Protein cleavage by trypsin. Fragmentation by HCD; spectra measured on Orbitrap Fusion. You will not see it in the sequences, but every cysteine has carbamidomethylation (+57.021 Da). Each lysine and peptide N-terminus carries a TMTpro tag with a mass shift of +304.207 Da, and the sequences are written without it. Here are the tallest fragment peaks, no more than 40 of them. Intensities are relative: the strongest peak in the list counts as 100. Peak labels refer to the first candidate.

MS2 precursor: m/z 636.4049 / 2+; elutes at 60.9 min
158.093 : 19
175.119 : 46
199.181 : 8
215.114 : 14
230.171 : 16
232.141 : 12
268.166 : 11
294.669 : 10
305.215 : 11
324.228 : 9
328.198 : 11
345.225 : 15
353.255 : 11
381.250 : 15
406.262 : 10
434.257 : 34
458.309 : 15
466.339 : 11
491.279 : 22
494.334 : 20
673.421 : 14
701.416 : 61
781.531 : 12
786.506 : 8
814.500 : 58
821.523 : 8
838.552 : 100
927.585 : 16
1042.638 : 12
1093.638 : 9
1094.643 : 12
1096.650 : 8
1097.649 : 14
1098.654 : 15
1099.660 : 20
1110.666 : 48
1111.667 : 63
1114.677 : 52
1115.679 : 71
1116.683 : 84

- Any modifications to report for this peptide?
  No.

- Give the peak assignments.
  175.119 y1 +R, 232.141 y2 +G, 345.225 y3 +L, 458.309 y4 +I, 781.531 y7 +PLL, 838.552 y8 +G, 434.257 b1 +E, 491.279 b2 +G, 701.416 b4 +PL, 814.500 b5 +L, 927.585 b6 +I, 158.093 y1-17, 215.114 y2-17, 328.198 y3-17, 821.523 y8-17, 406.262 a1, 673.421 a4, 786.506 a5, 268.166 internal-GPL, 324.228 internal-PLL, 381.250 internal-GPLL, 305.215 whole tag

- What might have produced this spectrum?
  * EGPLLILGR: 99%

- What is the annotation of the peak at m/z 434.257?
  The ion b1 gives the peak at m/z 434.257; it corresponds to the first residue (E), charge 1+.

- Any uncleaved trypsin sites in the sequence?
  Missed cleavages: none.

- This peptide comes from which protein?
  Peptidylglycine alpha-amidating monooxygenase (Pam, P14925), residues 614 to 622.

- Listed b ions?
  b1, b2, b4, b5 and b6.